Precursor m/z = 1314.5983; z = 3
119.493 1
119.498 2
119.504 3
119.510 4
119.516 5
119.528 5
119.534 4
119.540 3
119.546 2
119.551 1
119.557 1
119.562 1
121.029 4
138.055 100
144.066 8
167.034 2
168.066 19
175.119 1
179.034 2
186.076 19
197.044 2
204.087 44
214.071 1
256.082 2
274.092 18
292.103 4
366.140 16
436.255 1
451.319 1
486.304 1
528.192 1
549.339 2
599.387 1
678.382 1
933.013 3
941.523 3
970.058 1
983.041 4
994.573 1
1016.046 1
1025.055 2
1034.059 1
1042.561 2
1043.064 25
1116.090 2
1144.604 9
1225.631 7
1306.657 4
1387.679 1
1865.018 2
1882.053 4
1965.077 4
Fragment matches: 138.055 = HexNAc fragment | 144.066 = HexNAc fragment | 168.066 = HexNAc-2H2O | 175.119 = y1 | 186.076 = HexNAc-H2O | 204.087 = HexNAc | 274.092 = NeuAc-H2O | 292.103 = NeuAc | 366.140 = HexHexNAc | 436.255 = b1 | 486.304 = y4 | 528.192 = Hex2HexNAc | 549.339 = b2 | 599.387 = y5 | 678.382 = b3 | 941.523 = Y0²⁺ | 1043.064 = Y1²⁺ | 1116.090 = Y1+Fuc²⁺ | 1144.604 = Y2²⁺ | 1225.631 = Y3²⁺ | 1306.657 = Y4²⁺ | 1387.679 = Y5²⁺ | 1882.053 = Y0
Possible sequences:
- [+304.2071]-MIEN[+2059.7349]GSLSFLPTLR [90%]
Molecular formula: C157[13C]7H270N24[15N]2O81S
Theoretical neutral mass: 3940.7704 Da
Precursor error: +0.7 ppm
Matched intensity: 81%
Bond coverage: 6 of 13
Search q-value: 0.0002
Protein: Biglycan (BGN, P21810)
Protein positions: 267-280
Organism: Homo sapiens
Order not fixed by the main ion series: N4-F9, P11-L13

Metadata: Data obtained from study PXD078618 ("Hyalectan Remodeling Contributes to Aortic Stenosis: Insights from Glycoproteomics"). The specimen is from Homo sapiens. Experimental condition: material: aortic valve leaflet; extract: guanidine HCl extract, glycopeptide enriched (HILIC-Z); multiplexed groups: control valve, noncalcified and calcified regions of diseased valve, pooled reference. Proteolysis was carried out with trypsin. The spectra come from Orbitrap Ascend, and fragmentation was by HCD.